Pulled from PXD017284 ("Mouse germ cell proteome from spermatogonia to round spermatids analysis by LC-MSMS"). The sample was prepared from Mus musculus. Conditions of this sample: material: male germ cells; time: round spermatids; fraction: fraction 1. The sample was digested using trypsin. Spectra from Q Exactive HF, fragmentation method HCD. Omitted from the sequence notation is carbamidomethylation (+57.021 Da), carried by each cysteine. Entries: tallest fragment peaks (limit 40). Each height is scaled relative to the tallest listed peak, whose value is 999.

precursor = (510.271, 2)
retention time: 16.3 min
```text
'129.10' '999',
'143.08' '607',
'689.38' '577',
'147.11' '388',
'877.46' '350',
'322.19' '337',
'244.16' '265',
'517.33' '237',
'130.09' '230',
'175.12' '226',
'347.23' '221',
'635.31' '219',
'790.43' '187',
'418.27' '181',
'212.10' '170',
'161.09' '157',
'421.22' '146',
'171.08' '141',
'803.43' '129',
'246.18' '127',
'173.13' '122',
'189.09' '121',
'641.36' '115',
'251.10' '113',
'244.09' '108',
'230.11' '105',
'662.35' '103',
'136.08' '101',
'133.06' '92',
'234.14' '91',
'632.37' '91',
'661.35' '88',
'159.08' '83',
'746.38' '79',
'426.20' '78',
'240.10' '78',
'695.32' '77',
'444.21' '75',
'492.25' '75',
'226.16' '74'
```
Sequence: AASTGDVATVK (confidence 99%)
Modified residues: none
Molecular formula: C42H74N12O17
From protein: RIKEN cDNA 4933409G03 gene (4933409G03Rik, A0ABJ3HP05)
Position in protein: 52-62
Measured neutral mass: 1018.527 Da
Residues the ladder does not order: G5-D6
Labelled peaks:
```text
'129.10' '999' y1-H2O,
'143.08' '607' b2,
'689.38' '577' y7,
'147.11' '388' y1,
'877.46' '350' y9,
'322.19' '337' ?,
'244.16' '265' ?,
'517.33' '237' y5,
'130.09' '230' y1-NH3,
'175.12' '226' ?,
'347.23' '221' y3,
'635.31' '219' ?,
'790.43' '187' y8,
'418.27' '181' y4,
'212.10' '170' b3-H2O,
'161.09' '157' int(ST-CO),
'421.22' '146' ?,
'171.08' '141' int(ST-H2O),
'803.43' '129' ?,
'246.18' '127' y2,
'173.13' '122' ?,
'189.09' '121' int(ST),
'641.36' '115' ?,
'251.10' '113' ?,
'244.09' '108' ?,
'230.11' '105' b3,
'662.35' '103' ?,
'136.08' '101' ?,
'133.06' '92' ?,
'234.14' '91' ?,
'632.37' '91' ?,
'661.35' '88' ?,
'159.08' '83' int(AS),
'746.38' '79' ?,
'426.20' '78' ?,
'240.10' '78' ?,
'695.32' '77' ?,
'444.21' '75' ?,
'492.25' '75' ?,
'226.16' '74' ?
```